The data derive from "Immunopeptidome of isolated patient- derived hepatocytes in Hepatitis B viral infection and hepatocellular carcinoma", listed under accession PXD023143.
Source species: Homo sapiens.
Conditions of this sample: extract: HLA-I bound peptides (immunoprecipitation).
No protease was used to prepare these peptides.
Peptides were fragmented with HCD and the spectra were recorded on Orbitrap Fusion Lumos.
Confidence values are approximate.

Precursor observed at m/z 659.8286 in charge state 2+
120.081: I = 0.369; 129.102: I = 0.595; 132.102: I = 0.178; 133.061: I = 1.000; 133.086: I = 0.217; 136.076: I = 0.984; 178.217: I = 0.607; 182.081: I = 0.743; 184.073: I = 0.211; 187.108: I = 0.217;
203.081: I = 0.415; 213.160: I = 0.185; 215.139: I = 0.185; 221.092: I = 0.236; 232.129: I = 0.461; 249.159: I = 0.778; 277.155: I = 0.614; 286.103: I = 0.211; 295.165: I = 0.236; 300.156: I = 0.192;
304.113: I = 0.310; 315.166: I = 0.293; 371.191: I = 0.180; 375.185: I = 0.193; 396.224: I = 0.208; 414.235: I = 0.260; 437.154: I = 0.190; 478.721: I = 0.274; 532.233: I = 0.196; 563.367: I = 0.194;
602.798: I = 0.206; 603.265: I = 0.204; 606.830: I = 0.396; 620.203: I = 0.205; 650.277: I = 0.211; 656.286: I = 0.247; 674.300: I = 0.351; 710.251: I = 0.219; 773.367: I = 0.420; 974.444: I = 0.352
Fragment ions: y1 +N (133.061), y2 +V (232.129), b3 +STD (304.113), b5 +VE (532.233), b6 +A (603.265), b7 +A (674.300), b8 +V (773.367), b10 +NS (974.444), y4-H2O (414.235), b3-H2O (286.103), b7-H2O (656.286), internal VEA (300.156), internal NSL (315.166), internal VEAA (371.191)
Match: STDVEAAVNSLVN
P(correct): 99%
Lower-ranked matches: none
Share of listed intensity explained: 34% | Bond coverage: 8 of 12 | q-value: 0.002 | Protein's organism: Homo sapiens | Stretches of unproven order: S1-D3, V4-E5, N9-S10